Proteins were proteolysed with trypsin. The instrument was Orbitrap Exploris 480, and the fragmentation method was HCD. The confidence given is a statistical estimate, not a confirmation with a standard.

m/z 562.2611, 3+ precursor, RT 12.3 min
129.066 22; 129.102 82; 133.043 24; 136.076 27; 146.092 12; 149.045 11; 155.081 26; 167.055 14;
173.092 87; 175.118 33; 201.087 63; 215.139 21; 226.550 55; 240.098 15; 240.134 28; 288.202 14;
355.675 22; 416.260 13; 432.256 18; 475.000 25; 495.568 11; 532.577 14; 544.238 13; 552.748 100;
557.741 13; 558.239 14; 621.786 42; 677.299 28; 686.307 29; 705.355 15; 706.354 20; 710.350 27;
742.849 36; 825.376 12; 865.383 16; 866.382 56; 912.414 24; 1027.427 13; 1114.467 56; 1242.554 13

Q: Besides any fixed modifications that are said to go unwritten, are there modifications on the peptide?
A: No modification to report.

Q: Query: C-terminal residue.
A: Lysine, i.e. K.

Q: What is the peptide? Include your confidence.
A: AEIEKSDSDYDREK (high, 99%)

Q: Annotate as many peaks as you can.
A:
- y1-H2O+, 129.102
- Y immonium, 136.076
- a2+, 173.092
- b2+, 201.087
- y5++, 355.675
- y3+, 432.256
- y12+++, 495.568
- y9++, 557.741
- y9++ isotope, 558.239
- y10++, 621.786
- y11-H2O++, 677.299
- y11++, 686.307
- y5+, 710.350
- y12++, 742.849
- y6+, 825.376
- y7+, 912.414
- y8+, 1027.427
- y9+, 1114.467
- y10+, 1242.554